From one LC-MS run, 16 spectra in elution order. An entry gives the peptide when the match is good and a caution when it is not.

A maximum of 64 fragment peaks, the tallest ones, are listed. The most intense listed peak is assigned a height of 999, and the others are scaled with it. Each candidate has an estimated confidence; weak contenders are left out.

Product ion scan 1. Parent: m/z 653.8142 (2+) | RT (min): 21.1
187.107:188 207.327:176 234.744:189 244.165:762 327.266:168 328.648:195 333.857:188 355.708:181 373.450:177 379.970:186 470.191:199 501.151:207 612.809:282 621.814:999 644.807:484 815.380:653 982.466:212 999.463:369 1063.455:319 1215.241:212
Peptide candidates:
1. FQGRPNDM[+15.9949]TPK | 60%
Observed mass: 1305.614 Da
Peak labels: y2+ (244.165) | parent-CH4SO++ (621.814) | parent-H2O++ (644.807) | b7+ (815.380) | b9-CH4SO+ (999.463) | b9+ (1063.455)

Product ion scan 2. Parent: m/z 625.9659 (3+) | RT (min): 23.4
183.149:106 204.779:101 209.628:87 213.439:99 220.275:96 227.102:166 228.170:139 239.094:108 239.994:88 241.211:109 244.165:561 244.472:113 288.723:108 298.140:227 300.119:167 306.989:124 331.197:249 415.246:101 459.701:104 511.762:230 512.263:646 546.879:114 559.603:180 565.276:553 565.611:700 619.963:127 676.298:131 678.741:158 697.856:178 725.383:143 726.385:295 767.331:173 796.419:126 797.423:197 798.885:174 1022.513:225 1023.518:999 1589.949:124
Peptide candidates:
1. [-17.0265]-QAPSDAAKDQQGTHDVPK | 60%
Observed mass: 1874.876 Da
Peak labels: y2+ (244.165) | y16+++ (565.276) | y16+++ iso1 (565.611) | parent-H2O+++ (619.963) | y13++ (697.856) | b15++ (767.331) | y15++ (798.885)

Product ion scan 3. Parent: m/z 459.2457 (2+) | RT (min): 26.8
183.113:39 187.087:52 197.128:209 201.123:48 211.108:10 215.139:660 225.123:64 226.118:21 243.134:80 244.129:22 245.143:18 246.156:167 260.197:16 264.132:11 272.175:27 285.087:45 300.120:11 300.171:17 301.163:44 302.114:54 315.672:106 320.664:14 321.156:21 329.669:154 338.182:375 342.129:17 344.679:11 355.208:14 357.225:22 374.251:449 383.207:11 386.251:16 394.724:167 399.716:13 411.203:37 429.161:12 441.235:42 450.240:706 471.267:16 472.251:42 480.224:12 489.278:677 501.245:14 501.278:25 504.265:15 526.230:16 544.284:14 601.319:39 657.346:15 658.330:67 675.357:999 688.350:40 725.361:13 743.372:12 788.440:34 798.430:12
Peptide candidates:
1. ELWDKAR | 95%
Modifications: none; Precursor error: +0.2 ppm; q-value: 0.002; Observed mass: 916.477 Da
Peak labels: a2+ (215.139) | b2-H2O+ (225.123) | b2+ (243.134) | internal DK (244.129) | y4++ (245.143) | y2+ (246.156) | internal LW-CO (272.175) | internal LW (300.171) | internal WD (302.114) | y5-NH3++ (329.669) | y5++ (338.182) | y3-NH3+ (357.225) | y3+ (374.251) | y6++ (394.724) | b3-H2O+ (411.203) | parent-H2O++ (450.240) | y4-H2O+ (471.267) | y4-NH3+ (472.251) | y4+ (489.278) | internal WDKA (501.245) | b4-H2O+ (526.230) | y5-H2O+ (657.346) | y5-NH3+ (658.330) | y5+ (675.357) | b6-H2O+ (725.361) | b6+ (743.372) | y6+ (788.440)

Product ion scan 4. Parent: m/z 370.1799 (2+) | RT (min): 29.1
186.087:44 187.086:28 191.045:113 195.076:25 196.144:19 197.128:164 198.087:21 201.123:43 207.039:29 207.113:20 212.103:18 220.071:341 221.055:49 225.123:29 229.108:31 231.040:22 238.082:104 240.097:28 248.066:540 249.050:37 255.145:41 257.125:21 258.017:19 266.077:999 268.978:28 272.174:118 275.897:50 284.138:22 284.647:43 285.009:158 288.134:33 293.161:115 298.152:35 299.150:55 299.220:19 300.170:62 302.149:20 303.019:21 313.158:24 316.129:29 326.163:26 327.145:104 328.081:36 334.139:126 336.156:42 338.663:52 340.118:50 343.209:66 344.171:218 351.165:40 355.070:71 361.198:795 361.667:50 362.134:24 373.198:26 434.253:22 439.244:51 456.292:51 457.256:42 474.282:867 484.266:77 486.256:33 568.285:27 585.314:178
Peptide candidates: unknown
Observed mass: 738.345 Da

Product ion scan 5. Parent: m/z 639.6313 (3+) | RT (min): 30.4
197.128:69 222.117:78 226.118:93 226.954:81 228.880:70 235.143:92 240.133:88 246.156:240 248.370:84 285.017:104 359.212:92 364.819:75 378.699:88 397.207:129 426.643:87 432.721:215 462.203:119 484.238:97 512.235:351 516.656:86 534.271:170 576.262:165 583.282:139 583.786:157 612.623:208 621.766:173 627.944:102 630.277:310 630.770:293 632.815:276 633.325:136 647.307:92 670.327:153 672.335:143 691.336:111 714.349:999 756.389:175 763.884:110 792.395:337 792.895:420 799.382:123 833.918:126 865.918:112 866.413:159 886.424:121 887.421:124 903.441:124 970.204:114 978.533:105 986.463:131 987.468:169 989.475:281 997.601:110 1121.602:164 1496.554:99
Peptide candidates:
1. GEM[+15.9949]GVYVVSDGSERPYR | 90%
Modifications: oxidation on M3; Precursor error: -0.7 ppm; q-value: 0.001; Observed mass: 1915.872 Da
Peak labels: y7++ (432.721) | y10++ (583.282) | y10++ iso1 (583.786) | y11++ (632.815) | y12++ (714.349) | y13++ (763.884) | y14++ (792.395) | y14++ iso1 (792.895) | y15-CH4SO++ (833.918) | y15++ (865.918) | y15++ iso1 (866.413)

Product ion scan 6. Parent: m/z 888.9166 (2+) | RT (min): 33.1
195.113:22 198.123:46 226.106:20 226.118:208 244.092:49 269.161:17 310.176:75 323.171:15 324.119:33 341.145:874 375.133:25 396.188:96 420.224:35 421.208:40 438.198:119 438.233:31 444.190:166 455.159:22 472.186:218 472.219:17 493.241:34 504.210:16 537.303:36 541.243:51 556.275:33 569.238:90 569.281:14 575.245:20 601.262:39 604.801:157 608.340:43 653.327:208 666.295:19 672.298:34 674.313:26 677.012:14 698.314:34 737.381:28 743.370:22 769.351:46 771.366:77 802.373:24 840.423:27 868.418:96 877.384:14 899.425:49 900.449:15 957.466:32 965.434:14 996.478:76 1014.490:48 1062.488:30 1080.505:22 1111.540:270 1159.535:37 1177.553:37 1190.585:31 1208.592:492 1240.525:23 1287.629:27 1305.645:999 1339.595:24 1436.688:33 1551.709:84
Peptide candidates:
1. PQDMPPPGGYEAVQYK | 99%
Modifications: none; Precursor error: -0.1 ppm; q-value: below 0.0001; Observed mass: 1775.819 Da
Peak labels: internal PP (195.113) | a2+ (198.123) | b2+ (226.118) | internal QD (244.092) | y2+ (310.176) | b3-NH3+ (324.119) | b3+ (341.145) | internal QDM (375.133) | y3-H2O+ (420.224) | y3-NH3+ (421.208) | y3+ (438.233) | a4+ (444.190) | b4-NH3+ (455.159) | b4+ (472.186) | internal PPGGY (472.219) | internal PGGYE (504.210) | y4+ (537.303) | a5+ (541.243) | y10++ (556.275) | b5+ (569.238) | internal PGGYEA (575.245) | internal PPGGYE (601.262) | y11++ (604.801) | y5+ (608.340) | y12++ (653.327) | b6+ (666.295) | y6+ (737.381) | b9+ (877.384) | y7+ (900.449) | y8+ (957.466) | y9-H2O+ (996.478) | y9+ (1014.490) | y10+ (1111.540) | y11-H2O+ (1190.585) | y11+ (1208.592) | b12+ (1240.525) | y12-H2O+ (1287.629) | y12+ (1305.645) | b13+ (1339.595) | y13+ (1436.688) | y14+ (1551.709)

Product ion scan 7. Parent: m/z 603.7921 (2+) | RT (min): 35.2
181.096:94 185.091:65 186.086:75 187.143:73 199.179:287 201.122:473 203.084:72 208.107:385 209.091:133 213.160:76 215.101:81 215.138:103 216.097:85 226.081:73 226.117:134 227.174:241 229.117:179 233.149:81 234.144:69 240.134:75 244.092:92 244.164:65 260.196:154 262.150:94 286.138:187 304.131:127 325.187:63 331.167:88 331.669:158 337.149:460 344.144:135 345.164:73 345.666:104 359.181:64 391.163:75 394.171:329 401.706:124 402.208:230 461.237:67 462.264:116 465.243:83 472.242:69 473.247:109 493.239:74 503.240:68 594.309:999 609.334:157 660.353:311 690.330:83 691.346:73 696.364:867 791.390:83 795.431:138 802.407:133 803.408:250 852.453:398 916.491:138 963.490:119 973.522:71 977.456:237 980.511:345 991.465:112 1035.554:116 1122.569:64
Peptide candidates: unassigned
Observed mass: 1205.570 Da

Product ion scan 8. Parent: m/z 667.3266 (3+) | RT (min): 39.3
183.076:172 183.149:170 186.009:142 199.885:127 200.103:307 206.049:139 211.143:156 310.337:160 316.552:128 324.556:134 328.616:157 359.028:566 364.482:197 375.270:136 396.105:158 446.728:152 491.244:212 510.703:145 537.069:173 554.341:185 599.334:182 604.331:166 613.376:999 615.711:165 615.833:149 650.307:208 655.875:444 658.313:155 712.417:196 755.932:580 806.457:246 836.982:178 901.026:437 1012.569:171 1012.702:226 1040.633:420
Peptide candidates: no reliable match
Observed mass: 1998.958 Da

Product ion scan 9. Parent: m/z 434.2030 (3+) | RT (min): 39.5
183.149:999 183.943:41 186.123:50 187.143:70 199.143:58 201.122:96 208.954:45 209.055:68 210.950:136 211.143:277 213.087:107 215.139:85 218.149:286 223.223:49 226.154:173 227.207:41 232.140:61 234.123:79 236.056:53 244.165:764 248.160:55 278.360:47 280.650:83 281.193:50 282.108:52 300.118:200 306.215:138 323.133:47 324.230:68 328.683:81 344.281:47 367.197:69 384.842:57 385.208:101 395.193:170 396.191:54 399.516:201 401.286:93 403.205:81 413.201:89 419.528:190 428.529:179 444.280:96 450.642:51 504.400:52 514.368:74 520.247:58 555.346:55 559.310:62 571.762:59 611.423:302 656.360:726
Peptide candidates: no reliable match
Observed mass: 1299.587 Da

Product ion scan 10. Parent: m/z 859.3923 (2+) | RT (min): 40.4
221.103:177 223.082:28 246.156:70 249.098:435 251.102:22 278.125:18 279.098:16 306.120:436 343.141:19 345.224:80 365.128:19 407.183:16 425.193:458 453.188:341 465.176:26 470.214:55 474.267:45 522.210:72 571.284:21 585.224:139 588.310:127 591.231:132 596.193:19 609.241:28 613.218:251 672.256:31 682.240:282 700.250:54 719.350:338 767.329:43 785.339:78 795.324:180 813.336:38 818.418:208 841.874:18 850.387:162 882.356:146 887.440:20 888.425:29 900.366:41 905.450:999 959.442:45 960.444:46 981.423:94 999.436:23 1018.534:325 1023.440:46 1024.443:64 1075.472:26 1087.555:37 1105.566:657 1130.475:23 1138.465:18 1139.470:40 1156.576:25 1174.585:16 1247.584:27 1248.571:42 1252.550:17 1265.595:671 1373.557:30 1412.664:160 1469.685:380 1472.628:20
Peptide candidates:
1. [-17.0265]-QHGFC[+57.0215]SISVMNEVAR | 99%
Modifications: cyclisation to pyroglutamate on the N-terminus and carbamidomethylation on C5; Precursor error: -0.7 ppm; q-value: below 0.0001; Observed mass: 1716.770 Da
Peak labels: a2+ (221.103) | y2+ (246.156) | b2+ (249.098) | a3+ (278.125) | b3+ (306.120) | y3+ (345.224) | internal GFC[+57.0215] (365.128) | a4+ (425.193) | b4+ (453.188) | y4+ (474.267) | y5-NH3+ (571.284) | a5+ (585.224) | y5+ (588.310) | b5-NH3+ (596.193) | b5+ (613.218) | a6+ (672.256) | b6-H2O+ (682.240) | b6+ (700.250) | y6+ (719.350) | a7+ (785.339) | b7-H2O+ (795.324) | b7+ (813.336) | y7+ (818.418) | parent-H2O++ (850.387) | b8-H2O+ (882.356) | y8-H2O+ (887.440) | y8-NH3+ (888.425) | b8+ (900.366) | y8+ (905.450) | b9-H2O+ (981.423) | b9+ (999.436) | y9+ (1018.534) | y10-H2O+ (1087.555) | y10+ (1105.566) | b10+ (1130.475) | y11-H2O+ (1247.584) | y11-NH3+ (1248.571) | y11+ (1265.595) | b12+ (1373.557) | y12+ (1412.664) | y13+ (1469.685) | b13+ (1472.628)

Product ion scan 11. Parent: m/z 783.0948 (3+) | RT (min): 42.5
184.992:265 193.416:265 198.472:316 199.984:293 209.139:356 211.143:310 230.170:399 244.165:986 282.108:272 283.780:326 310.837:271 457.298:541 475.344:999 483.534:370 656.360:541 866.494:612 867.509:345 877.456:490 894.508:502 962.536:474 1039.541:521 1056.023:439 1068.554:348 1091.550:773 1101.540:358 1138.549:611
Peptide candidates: no reliable match
Observed mass: 2346.263 Da

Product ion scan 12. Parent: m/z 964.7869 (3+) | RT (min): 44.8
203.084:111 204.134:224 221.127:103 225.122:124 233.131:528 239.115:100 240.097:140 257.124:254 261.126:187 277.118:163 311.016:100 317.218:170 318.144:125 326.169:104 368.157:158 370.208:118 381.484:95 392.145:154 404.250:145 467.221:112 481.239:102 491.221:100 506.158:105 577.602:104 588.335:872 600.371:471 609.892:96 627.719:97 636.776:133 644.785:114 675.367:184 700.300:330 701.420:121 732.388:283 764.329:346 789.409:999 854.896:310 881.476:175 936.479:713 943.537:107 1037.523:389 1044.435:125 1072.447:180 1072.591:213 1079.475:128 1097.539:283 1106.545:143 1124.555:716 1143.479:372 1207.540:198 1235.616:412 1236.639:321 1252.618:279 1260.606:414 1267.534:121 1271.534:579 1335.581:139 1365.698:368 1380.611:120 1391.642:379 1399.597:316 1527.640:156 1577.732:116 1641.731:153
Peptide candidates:
1. M[+15.9949]LDDFDRYAQQQLQSTFGGSPSSLGK | 99%
Modifications: oxidation on M1; Precursor error: -0.2 ppm; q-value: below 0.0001; Observed mass: 2891.339 Da
Peak labels: y2+ (204.134) | a2+ (233.131) | internal QQ (257.124) | b2+ (261.126) | y3+ (317.218) | internal QQL (370.208) | y4+ (404.250) | internal YAQQ (491.221) | y6+ (588.335) | y7+ (675.367) | b11++ (700.300) | y8+ (732.388) | b12++ (764.329) | y9+ (789.409) | y10+ (936.479) | y11+ (1037.523) | b8+ (1072.447) | b9-CH4SO+ (1079.475) | y12-H2O+ (1106.545) | y12+ (1124.555) | b9+ (1143.479) | b10-CH4SO+ (1207.540) | y13+ (1252.618) | b10+ (1271.534) | y14+ (1365.698) | b11+ (1399.597) | b12+ (1527.640)

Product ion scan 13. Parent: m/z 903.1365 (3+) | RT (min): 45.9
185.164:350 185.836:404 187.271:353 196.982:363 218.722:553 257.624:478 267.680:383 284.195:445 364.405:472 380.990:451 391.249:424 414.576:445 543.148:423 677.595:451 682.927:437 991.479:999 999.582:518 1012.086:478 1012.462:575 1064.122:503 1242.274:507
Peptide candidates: none found
Observed mass: 2706.388 Da

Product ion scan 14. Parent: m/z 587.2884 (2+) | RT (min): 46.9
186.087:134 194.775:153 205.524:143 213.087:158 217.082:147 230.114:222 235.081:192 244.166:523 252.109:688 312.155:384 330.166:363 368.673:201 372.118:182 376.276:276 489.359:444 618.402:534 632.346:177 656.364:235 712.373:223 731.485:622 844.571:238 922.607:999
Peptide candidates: none found
Observed mass: 1172.562 Da

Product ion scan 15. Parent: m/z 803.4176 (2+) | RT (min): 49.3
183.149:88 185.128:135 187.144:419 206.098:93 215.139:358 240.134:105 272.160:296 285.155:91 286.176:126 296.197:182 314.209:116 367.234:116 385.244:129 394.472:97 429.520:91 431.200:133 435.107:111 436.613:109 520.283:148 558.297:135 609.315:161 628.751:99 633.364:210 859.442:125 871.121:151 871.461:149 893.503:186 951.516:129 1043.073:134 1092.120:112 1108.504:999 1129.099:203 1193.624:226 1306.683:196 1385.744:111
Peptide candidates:
1. LSLALPADTDTFWR | 90%
Modifications: none; Precursor error: +0.5 ppm; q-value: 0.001; Observed mass: 1604.821 Da
Peak labels: internal SLA (272.160) | b3-H2O+ (296.197) | b3+ (314.209) | b4-H2O+ (367.234) | b4+ (385.244) | y4+ (609.315) | y9+ (1108.504)

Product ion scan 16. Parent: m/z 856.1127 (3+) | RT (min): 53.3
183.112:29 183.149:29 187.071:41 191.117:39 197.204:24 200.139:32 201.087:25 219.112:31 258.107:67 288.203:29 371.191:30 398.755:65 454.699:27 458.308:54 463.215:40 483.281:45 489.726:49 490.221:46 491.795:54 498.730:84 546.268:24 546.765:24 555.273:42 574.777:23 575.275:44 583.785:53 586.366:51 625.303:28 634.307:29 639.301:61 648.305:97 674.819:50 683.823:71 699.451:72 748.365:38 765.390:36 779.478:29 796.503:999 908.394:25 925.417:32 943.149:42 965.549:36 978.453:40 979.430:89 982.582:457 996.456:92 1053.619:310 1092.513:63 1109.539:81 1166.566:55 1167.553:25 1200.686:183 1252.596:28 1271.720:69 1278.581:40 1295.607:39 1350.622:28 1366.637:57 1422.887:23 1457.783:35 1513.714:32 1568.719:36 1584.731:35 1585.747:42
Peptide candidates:
1. QVEGHTIC[+57.0215]ALGEAFAWPIQGLIR | 99%
Modifications: carbamidomethylation on C8; Precursor error: +0.0 ppm; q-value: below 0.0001; Observed mass: 2565.316 Da
Peak labels: internal EG (187.071) | internal AF-CO (191.117) | a2+ (200.139) | internal EA (201.087) | internal AF (219.112) | internal GEA (258.107) | y2+ (288.203) | internal ALGE (371.191) | y7++ (398.755) | b8-NH3++ (454.699) | y4+ (458.308) | b8++ (463.215) | y8-NH3++ (483.281) | b9-H2O++ (489.726) | b9-NH3++ (490.221) | y8++ (491.795) | b9++ (498.730) | b10-H2O++ (546.268) | b10-NH3++ (546.765) | b10++ (555.273) | b11-H2O++ (574.777) | b11-NH3++ (575.275) | b11++ (583.785) | y5+ (586.366) | b12-H2O++ (639.301) | b12++ (648.305) | b13-H2O++ (674.819) | b13++ (683.823) | y6+ (699.451) | b7-NH3+ (748.365) | b7+ (765.390) | y7-NH3+ (779.478) | y7+ (796.503) | b8-NH3+ (908.394) | b8+ (925.417) | y8-NH3+ (965.549) | b9-H2O+ (978.453) | b9-NH3+ (979.430) | y8+ (982.582) | b9+ (996.456) | y9+ (1053.619) | b10-NH3+ (1092.513) | b10+ (1109.539) | b11+ (1166.566) | y10+ (1200.686) | y11+ (1271.720) | b12-NH3+ (1278.581) | b12+ (1295.607) | b13+ (1366.637) | y13+ (1457.783) | b14+ (1513.714) | b15+ (1584.731) | b15+ iso1 (1585.747)

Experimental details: Sample species: Thermochaetoides thermophila. Sample details: material: purified mitochondrial complex I. Protease for the digest: trypsin. Run on Orbitrap Fusion Lumos, fragmented with HCD.